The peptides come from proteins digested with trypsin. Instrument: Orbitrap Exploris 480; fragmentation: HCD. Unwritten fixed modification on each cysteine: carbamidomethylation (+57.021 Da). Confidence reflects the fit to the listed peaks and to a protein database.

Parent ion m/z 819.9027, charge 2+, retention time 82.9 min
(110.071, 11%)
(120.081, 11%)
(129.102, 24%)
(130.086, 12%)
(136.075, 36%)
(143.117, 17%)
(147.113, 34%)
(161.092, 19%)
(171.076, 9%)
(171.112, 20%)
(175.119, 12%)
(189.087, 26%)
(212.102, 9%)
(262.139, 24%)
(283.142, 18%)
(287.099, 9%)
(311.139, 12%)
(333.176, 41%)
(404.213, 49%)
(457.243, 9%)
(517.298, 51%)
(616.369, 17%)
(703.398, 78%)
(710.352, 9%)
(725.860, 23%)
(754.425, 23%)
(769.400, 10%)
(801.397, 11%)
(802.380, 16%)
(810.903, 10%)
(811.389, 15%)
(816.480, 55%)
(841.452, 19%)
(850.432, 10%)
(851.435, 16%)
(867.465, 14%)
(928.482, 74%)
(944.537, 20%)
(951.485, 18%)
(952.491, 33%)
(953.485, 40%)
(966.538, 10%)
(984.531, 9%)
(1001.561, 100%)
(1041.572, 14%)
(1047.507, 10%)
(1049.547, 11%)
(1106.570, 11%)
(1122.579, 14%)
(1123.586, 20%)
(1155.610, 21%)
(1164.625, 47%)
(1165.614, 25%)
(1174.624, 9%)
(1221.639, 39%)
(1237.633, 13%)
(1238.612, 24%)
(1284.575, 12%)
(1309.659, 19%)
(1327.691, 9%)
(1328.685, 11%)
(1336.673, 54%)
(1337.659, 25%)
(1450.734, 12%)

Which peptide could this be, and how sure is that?
TSNN(deam)GYGQISVLAADK
Probability correct: 0.98

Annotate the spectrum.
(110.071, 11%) [unassigned]
(120.081, 11%) [unassigned]
(129.102, 24%) [y1-H2O]
(130.086, 12%) [y1-NH3]
(136.075, 36%) [imm(Y)]
(143.117, 17%) [unassigned]
(147.113, 34%) [y1]
(161.092, 19%) [a2]
(171.076, 9%) [b2-H2O]
(171.112, 20%) [unassigned]
(175.119, 12%) [unassigned]
(189.087, 26%) [b2]
(212.102, 9%) [unassigned]
(262.139, 24%) [y2]
(283.142, 18%) [unassigned]
(287.099, 9%) [NN(deam)G internal]
(311.139, 12%) [unassigned]
(333.176, 41%) [y3]
(404.213, 49%) [y4]
(457.243, 9%) [unassigned]
(517.298, 51%) [y5]
(616.369, 17%) [y6]
(703.398, 78%) [y7]
(710.352, 9%) [unassigned]
(725.860, 23%) [y14^2]
(754.425, 23%) [unassigned]
(769.400, 10%) [unassigned]
(801.397, 11%) [unassigned]
(802.380, 16%) [unassigned]
(810.903, 10%) [p-H2O^2]
(811.389, 15%) [p-NH3^2]
(816.480, 55%) [y8]
(841.452, 19%) [unassigned]
(850.432, 10%) [unassigned]
(851.435, 16%) [unassigned]
(867.465, 14%) [unassigned]
(928.482, 74%) [unassigned]
(944.537, 20%) [y9]
(951.485, 18%) [unassigned]
(952.491, 33%) [unassigned]
(953.485, 40%) [unassigned]
(966.538, 10%) [unassigned]
(984.531, 9%) [y10-NH3]
(1001.561, 100%) [y10]
(1041.572, 14%) [unassigned]
(1047.507, 10%) [unassigned]
(1049.547, 11%) [unassigned]
(1106.570, 11%) [unassigned]
(1122.579, 14%) [unassigned]
(1123.586, 20%) [unassigned]
(1155.610, 21%) [unassigned]
(1164.625, 47%) [y11]
(1165.614, 25%) [unassigned]
(1174.624, 9%) [unassigned]
(1221.639, 39%) [y12]
(1237.633, 13%) [unassigned]
(1238.612, 24%) [unassigned]
(1284.575, 12%) [unassigned]
(1309.659, 19%) [unassigned]
(1327.691, 9%) [unassigned]
(1328.685, 11%) [unassigned]
(1336.673, 54%) [y13]
(1337.659, 25%) [unassigned]
(1450.734, 12%) [unassigned]

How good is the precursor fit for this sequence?
The m/z should be 819.9021 in theory, so the error is +0.7 ppm.